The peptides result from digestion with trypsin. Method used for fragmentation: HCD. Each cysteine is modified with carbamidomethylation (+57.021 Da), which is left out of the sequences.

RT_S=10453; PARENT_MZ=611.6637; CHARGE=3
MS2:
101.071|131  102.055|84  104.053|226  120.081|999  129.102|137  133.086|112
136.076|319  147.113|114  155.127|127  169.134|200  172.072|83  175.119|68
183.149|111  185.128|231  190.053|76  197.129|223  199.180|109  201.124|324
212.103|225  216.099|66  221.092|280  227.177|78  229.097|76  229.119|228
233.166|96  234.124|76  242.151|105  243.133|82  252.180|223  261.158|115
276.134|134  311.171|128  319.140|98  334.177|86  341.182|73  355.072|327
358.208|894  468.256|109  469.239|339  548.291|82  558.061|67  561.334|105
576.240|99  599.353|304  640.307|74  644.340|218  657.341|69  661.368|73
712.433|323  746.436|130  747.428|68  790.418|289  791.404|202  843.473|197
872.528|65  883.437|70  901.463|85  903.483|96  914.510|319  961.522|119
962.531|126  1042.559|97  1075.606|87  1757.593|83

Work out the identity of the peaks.
147.113 y1 +K, 261.158 y2 +N, 358.208 y3 +P, 599.353 y5 +LQ, 712.433 y6 +L, 843.473 y7 +M, 914.510 y8 +A, 1042.559 y9 +Q, 221.092 b2 +YG, 334.177 b3 +L, 644.340 b6 +PVN, 791.404 b7 +F, 129.102 y1-H2O, 341.182 y3-NH3, 468.256 y4-H2O, 469.239 y4-NH3, 901.463 b8-H2O, 169.134 internal PV-CO, 197.129 internal PV, 199.180 internal LL-CO, 212.103 internal PN, 227.177 internal LL, 242.151 internal LQ, 276.134 internal FQ, 311.171 internal PVN, 101.071 Q immonium, 104.053 M immonium, 120.081 F immonium, 136.076 Y immonium

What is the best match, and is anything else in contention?
YGLPVNFQAMLLQPNK, 99%

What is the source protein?
V-type proton ATPase subunit C 1 (ATP6V1C1, P21283), residues 310 to 325.

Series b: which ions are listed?
b2, b3, b6 and b7.

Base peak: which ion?
You are looking at F immonium at m/z 120.081, which corresponds to the immonium ion of phenylalanine.

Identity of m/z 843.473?
The peak at m/z 843.473 belongs to y7, i.e. the last 7 residues (MLLQPNK), charge 1+.